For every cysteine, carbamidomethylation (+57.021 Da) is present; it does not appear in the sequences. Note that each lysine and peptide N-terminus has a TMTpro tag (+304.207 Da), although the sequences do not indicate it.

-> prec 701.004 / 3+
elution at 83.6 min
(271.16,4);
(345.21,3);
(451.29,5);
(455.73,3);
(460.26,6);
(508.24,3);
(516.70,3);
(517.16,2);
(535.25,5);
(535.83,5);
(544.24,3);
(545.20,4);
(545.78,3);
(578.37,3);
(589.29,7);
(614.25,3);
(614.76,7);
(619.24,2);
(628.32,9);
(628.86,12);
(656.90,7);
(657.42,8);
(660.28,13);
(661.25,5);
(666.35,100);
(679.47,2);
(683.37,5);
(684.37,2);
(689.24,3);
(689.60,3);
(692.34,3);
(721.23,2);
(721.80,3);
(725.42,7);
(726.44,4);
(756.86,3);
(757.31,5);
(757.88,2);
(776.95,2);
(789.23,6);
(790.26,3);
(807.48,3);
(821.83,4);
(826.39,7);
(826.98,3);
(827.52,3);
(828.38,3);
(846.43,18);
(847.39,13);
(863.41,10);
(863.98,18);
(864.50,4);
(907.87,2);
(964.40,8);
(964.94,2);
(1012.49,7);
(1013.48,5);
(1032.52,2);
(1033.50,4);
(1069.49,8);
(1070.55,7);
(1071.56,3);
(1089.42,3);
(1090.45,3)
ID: CLFTGEGWGEAEDGLR [firm, 99%]
Modifications: only the fixed ones; Matched intensity: 34%; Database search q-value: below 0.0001; Organism: Streptomyces formicae; Measured neutral mass: 2099.990 Da
Fragment ions:
(271.16,4) = y(2)-NH3;
(345.21,3) = y(3);
(451.29,5) = n/a;
(455.73,3) = n/a;
(460.26,6) = y(4);
(508.24,3) = n/a;
(516.70,3) = y(9)²⁺;
(517.16,2) = n/a;
(535.25,5) = n/a;
(535.83,5) = n/a;
(544.24,3) = n/a;
(545.20,4) = y(10)²⁺;
(545.78,3) = n/a;
(578.37,3) = b(2);
(589.29,7) = y(5);
(614.25,3) = n/a;
(614.76,7) = n/a;
(619.24,2) = n/a;
(628.32,9) = b(8)²⁺;
(628.86,12) = n/a;
(656.90,7) = n/a;
(657.42,8) = n/a;
(660.28,13) = y(6);
(661.25,5) = y(6)+i;
(666.35,100) = n/a;
(679.47,2) = n/a;
(683.37,5) = n/a;
(684.37,2) = n/a;
(689.24,3) = n/a;
(689.60,3) = n/a;
(692.34,3) = n/a;
(721.23,2) = n/a;
(721.80,3) = n/a;
(725.42,7) = b(3);
(726.44,4) = b(3)+i;
(756.86,3) = b(11)²⁺;
(757.31,5) = n/a;
(757.88,2) = n/a;
(776.95,2) = n/a;
(789.23,6) = n/a;
(790.26,3) = n/a;
(807.48,3) = n/a;
(821.83,4) = n/a;
(826.39,7) = b(4);
(826.98,3) = n/a;
(827.52,3) = n/a;
(828.38,3) = n/a;
(846.43,18) = y(8);
(847.39,13) = y(8)+i;
(863.41,10) = n/a;
(863.98,18) = n/a;
(864.50,4) = n/a;
(907.87,2) = n/a;
(964.40,8) = b(15)²⁺;
(964.94,2) = n/a;
(1012.49,7) = b(6);
(1013.48,5) = b(6)+i;
(1032.52,2) = y(9);
(1033.50,4) = n/a;
(1069.49,8) = b(7);
(1070.55,7) = n/a;
(1071.56,3) = n/a;
(1089.42,3) = y(10);
(1090.45,3) = n/a

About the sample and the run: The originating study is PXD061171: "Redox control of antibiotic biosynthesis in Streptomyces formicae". Species: Streptomyces formicae. Conditions of this sample: material: whole-cell biomass; medium: SFM agar; time: 5 days growth. The peptides result from digestion with trypsin. For these measurements the instrument was Orbitrap Eclipse and fragmentation was done by CID. MS2 resolution: low (0.5 m/z tolerance).